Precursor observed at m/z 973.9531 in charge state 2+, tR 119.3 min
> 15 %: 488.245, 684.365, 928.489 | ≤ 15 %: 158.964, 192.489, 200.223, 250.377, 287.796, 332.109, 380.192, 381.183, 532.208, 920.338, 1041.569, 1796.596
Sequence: DTDSEEQTLPFPVPSER [90%]
PTMs: none
Precursor mass error: +0.6 ppm
Explained intensity: 65%
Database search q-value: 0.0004
Protein: E3 ubiquitin-protein ligase TRIM9 (Trim9, Q8C7M3)
Protein's organism: Mus musculus
Explained peaks:
m/z 332.11: b3
m/z 488.25: y4
m/z 684.37: y6
m/z 928.49: y8
m/z 1041.57: y9

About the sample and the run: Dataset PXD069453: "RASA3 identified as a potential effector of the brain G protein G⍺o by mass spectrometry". The sample under study is from Mus musculus. Whole brain lysate pretreated with GDP or GTPγS; anti-Gαo or control IgG crosslinked-bead IP; short SDS-PAGE gel plug, in-gel trypsin digestion; nanoACQUITY UPLC C18, Q Exactive Plus DDA HCD. Conditions of this sample: material: whole brain lysate immunoprecipitate; treatment: control IgG IP; extract: gel plug in-gel tryptic digest. Enzymatic digestion was performed using trypsin. The spectra come from Q Exactive Plus, and fragmentation was by HCD.